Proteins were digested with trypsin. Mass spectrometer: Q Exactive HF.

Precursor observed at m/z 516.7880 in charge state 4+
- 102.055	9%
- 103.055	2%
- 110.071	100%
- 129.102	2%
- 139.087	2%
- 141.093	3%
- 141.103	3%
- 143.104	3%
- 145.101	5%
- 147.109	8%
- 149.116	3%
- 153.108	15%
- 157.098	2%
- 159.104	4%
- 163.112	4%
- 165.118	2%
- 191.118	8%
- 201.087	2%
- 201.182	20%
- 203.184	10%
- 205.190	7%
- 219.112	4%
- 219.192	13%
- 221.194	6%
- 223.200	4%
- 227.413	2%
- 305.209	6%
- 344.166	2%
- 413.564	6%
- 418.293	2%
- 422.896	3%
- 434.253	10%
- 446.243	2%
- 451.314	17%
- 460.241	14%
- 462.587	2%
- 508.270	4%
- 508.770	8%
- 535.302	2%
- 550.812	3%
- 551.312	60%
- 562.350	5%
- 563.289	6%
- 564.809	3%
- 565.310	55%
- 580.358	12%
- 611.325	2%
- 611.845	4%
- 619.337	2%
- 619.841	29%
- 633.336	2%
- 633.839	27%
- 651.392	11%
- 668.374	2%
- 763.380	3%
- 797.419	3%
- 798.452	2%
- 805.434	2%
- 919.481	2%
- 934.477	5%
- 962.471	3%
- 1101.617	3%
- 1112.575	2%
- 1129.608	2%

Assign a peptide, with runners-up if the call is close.
[iTRAQ8plex]-EEAERPLHFAEK[iTRAQ8plex]
ID confidence: 0.99

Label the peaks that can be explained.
[(102.055, "imm E"), (110.071, "imm H"), (191.118, "internal FA-CO"), (201.087, "internal EA"), (219.112, "internal FA"), (305.209, "whole tag"), (422.896, "b8 3+"), (434.253, "b1"), (451.314, "y1"), (460.241, "b5 2+"), (508.770, "b6 2+"), (535.302, "a2"), (562.350, "y2-H2O"), (563.289, "b2"), (565.310, "b7 2+"), (580.358, "y2"), (633.839, "b8 2+"), (651.392, "y3"), (763.380, "b4"), (798.452, "y4"), (919.481, "b5"), (1101.617, "a7"), (1112.575, "b7-NH3"), (1129.608, "b7")]